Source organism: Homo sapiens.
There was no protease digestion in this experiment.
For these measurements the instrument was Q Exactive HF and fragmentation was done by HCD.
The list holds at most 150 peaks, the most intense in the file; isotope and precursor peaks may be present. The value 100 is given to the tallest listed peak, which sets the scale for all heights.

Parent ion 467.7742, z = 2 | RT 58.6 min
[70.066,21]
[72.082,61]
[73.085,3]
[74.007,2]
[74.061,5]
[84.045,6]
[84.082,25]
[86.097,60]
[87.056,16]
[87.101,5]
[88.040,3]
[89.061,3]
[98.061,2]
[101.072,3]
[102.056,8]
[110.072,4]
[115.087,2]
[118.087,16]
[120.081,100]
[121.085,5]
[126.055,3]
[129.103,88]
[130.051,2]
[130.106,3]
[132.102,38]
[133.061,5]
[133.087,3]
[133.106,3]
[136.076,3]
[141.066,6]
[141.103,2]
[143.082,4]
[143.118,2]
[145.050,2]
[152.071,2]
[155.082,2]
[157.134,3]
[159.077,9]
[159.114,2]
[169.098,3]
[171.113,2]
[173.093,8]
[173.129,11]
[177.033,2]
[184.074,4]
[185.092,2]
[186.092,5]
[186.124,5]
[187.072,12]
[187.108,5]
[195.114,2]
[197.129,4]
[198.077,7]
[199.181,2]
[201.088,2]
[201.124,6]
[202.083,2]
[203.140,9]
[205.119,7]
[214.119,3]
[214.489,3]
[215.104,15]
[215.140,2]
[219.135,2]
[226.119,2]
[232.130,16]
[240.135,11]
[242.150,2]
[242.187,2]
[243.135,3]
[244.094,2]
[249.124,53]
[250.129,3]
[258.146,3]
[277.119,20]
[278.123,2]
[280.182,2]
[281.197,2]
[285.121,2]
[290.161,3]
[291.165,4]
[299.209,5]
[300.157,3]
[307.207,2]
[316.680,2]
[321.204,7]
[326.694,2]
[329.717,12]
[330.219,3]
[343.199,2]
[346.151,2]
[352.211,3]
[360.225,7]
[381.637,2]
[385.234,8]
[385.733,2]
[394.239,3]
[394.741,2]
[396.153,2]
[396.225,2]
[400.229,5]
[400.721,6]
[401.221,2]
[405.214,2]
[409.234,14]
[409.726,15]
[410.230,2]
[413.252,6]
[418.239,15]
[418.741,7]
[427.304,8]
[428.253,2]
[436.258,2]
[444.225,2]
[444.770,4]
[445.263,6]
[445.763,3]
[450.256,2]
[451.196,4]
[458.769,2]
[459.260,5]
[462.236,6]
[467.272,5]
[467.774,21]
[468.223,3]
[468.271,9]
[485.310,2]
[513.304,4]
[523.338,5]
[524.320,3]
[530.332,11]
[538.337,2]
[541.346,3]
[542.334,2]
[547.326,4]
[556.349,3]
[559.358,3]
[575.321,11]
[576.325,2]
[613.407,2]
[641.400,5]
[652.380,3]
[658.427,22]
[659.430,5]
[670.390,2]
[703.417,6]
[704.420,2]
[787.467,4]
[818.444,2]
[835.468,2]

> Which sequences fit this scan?
FEKGLKNV
P(correct): 99%

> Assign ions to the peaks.
118.09 y1, 232.13 y2, 360.23 y3, 530.33 y5, 658.43 y6, 329.72 y6 2+, 787.47 y7, 394.24 y7 2+, 277.12 b2, 405.21 b3, 462.24 b4, 575.32 b5, 703.42 b6, 352.21 b6 2+, 409.23 b7 2+, 214.12 y2-H2O, 215.10 y2-NH3, 343.20 y3-NH3, 513.30 y5-NH3, 641.40 y6-NH3, 321.20 y6-NH3 2+, 385.23 y7-H2O 2+, 444.23 b4-H2O, 400.23 b7-H2O 2+, 400.72 b7-NH3 2+, 249.12 a2, 547.33 a5, 458.77 precursor-H2O 2+, 459.26 precursor-NH3 2+, 467.77 precursor 2+, 143.12 int(GL-CO), 171.11 int(GL), 186.12 int(KG), 240.14 int(EK-H2O), 242.19 int(LK), 258.15 int(EK), 299.21 int(KGL), 413.25 int(GLKN), 427.30 int(KGLK), 428.25 int(EKGL), 72.08 imm V, 84.05 imm E-H2O, 84.08 imm K-NH3, 86.10 imm L/I, 87.06 imm N, 102.06 imm E, 120.08 imm F, 73.09 imm V 13C, 87.10 imm L/I 13C, 121.09 imm F 13C, 250.13 a2 13C, 278.12 b2 13C, 330.22 y6 2+ 13C, 385.73 y7-H2O 2+ 13C, 394.74 y7 2+ 13C, 401.22 b7-NH3 2+ 13C, 468.27 precursor 2+ 13C, 576.33 b5 13C, 659.43 y6 13C, 704.42 b6 13C

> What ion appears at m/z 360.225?
The ion y3 gives the peak at m/z 360.225; it corresponds to the last 3 residues (KNV), charge 1+.